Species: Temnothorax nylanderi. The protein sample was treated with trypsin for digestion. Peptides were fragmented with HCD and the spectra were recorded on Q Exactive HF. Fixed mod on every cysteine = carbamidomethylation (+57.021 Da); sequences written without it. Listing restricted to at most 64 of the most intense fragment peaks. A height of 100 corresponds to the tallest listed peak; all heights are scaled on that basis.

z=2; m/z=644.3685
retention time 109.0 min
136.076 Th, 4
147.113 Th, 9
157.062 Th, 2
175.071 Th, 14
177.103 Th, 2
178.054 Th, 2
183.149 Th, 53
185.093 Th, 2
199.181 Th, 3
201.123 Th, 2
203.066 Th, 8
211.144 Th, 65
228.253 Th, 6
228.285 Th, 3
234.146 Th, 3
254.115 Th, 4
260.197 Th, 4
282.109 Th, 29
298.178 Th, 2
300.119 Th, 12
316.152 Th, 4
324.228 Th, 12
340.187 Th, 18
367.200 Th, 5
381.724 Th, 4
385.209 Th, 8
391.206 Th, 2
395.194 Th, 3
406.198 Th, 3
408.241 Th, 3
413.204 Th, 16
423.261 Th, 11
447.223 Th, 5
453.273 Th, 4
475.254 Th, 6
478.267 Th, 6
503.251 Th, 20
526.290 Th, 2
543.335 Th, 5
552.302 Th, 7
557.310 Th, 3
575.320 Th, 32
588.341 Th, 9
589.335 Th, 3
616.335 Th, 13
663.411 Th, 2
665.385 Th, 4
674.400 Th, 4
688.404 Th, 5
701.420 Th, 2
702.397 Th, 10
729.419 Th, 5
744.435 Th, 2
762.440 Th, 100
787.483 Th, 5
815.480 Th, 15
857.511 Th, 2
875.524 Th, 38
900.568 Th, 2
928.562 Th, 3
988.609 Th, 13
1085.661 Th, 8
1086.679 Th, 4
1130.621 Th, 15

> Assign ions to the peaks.
y6 762.440, int. PL 211.144, int. PL-CO 183.149, y7 875.524, b3-H2O 282.109, int. PLEY 503.251, int. PLE 340.187, b4 413.204, a2 175.071, int. PLEYL 616.335, y8 988.609, int. PLL 324.228, b3 300.119, y3 423.261, y1 147.113, a4 385.209, b2 203.066, y9 1085.661, y4 552.302, y9(2+) 543.335, y5 665.385, Imm-Y 136.076, y6(2+) 381.724, y2 260.197, int. LPLE 453.273, b4-H2O 395.194, int. LEY 406.198, b5 526.290, int. SPL 298.178, int. PLLPLE 663.411, int. SP 185.093, y6-H2O 744.435, y7-H2O 857.511

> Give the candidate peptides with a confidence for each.
DSPLLPLEYLK 0.90

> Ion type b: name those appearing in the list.
b2, b3, b4 and b5.